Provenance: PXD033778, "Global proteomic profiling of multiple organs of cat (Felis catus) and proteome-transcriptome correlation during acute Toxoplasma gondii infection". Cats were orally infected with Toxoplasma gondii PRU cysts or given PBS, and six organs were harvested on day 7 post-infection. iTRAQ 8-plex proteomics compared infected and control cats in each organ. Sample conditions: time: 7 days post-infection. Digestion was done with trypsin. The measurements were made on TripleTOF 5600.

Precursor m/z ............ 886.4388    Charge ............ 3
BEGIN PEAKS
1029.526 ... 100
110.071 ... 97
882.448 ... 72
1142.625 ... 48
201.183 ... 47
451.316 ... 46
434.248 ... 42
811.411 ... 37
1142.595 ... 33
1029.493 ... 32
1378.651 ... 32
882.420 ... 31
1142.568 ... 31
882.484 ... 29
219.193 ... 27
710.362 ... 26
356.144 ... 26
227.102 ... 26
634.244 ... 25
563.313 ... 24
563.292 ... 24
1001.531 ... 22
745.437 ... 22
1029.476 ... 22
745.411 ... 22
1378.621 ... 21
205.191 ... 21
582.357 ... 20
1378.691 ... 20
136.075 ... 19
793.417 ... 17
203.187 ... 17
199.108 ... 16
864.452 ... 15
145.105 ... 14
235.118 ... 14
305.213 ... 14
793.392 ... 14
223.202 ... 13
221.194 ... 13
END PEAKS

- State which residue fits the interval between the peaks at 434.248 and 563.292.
  Gap: 129.044 | Match: glutamate (E) | Residue mass: 129.043

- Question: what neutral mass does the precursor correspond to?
  Using (m/z − 1.00728) × 3, the mass is 2656.295 Da.

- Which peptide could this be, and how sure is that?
  - (+304.21)-EEFTAFLHPEEYDYMK(+304.21) [99%]

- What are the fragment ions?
  1029.526 (b6); 110.071 (immonium H); 882.448 (b5); 451.316 (y1); 434.248 (b1); 811.411 (b4); 1142.595 (b7); 1378.651 (y8); 710.362 (b3); 356.144 (internal PEE); 227.102 (internal PE); 563.292 (b2); 1029.476 (b14-H2O++); 745.411 (y3); 582.357 (y2); 136.075 (immonium Y); 199.108 (internal PE-CO); 235.118 (internal HP); 305.213 (cleaved tag); 793.392 (b4-H2O)